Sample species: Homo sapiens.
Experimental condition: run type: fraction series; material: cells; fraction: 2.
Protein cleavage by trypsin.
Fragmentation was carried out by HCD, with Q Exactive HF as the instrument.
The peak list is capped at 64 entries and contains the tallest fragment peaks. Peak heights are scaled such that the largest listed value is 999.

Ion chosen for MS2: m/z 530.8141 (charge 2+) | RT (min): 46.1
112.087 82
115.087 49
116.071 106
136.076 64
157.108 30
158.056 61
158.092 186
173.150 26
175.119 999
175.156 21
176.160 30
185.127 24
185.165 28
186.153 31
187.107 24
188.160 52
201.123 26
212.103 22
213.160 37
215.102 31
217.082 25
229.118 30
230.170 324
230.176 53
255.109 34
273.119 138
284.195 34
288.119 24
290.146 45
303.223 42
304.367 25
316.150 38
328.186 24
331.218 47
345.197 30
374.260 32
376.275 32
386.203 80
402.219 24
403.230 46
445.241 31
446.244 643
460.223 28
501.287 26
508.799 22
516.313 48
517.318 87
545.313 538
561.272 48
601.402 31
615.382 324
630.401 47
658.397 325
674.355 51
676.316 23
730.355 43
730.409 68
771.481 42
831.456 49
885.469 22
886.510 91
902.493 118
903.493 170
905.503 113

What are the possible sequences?
1. (+229.16)-TDVILDR	0.99

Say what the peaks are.
y1 (175.119), y2 (290.146), y3 (403.230), y4 (516.313), y5 (615.382), y6 (730.409), b1 (331.218), b2 (446.244), b3 (545.313), b4 (658.397), b5 (771.481), b6 (886.510), y1-H2O (157.108), y1-NH3 (158.092), y2-NH3 (273.119), y3-NH3 (386.203), a1 (303.223), a3 (517.318), a4 (630.401), int. VI-CO (185.165), int. DV-CO (187.107), int. LD-CO (201.123), int. VI (213.160), int. DV (215.102), int. LD (229.118), int. DVI (328.186), imm R-NH3 (112.087), cleaved tag (230.170)

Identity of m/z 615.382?
The peak at m/z 615.382 is assigned to y5, which represents the last 5 residues (VILDR), charge 1+.